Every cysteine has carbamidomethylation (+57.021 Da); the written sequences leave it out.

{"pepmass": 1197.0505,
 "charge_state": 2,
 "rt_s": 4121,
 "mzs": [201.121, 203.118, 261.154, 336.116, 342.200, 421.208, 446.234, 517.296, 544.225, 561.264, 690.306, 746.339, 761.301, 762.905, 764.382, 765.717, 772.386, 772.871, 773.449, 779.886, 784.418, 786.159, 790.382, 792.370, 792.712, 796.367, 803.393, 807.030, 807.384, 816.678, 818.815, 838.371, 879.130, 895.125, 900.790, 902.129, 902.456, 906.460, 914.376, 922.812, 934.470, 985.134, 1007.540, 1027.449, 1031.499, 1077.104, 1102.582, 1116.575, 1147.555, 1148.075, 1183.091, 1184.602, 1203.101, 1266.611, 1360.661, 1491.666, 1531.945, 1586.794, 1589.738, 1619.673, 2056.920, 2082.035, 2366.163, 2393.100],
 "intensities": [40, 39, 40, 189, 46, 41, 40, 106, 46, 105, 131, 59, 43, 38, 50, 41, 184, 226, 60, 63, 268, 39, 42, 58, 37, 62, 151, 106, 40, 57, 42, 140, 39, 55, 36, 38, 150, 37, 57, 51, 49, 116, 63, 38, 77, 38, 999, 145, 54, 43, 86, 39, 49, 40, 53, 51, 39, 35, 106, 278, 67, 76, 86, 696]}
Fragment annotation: a2 (203.118), y3 (261.154), y5 (446.234), y6 (561.264), y7 (690.306), y8 (803.393), y9 (902.456), b7 (914.376), b8 (1027.449), y10 (1031.499), b12 (1491.666), p (2393.100)
Sequences that fit:
#1 VMQDYNYITSFEVIEDGQGGK: fairly confident
Source protein: Small ribosomal subunit protein uS8 (rps8, A0A1N5VXR1) | Location: 39-59 | Protein's organism: Cuniculiplasma divulgatum | Precursor neutral mass: 2392.086 Da

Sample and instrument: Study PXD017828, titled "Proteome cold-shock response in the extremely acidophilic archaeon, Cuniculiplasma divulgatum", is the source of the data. The sample comes from Cuniculiplasma divulgatum. Recorded for this sample: strain: S5 (JCM 30642T); material: cells; medium: modified DSMZ medium 88. Digestion: trypsin.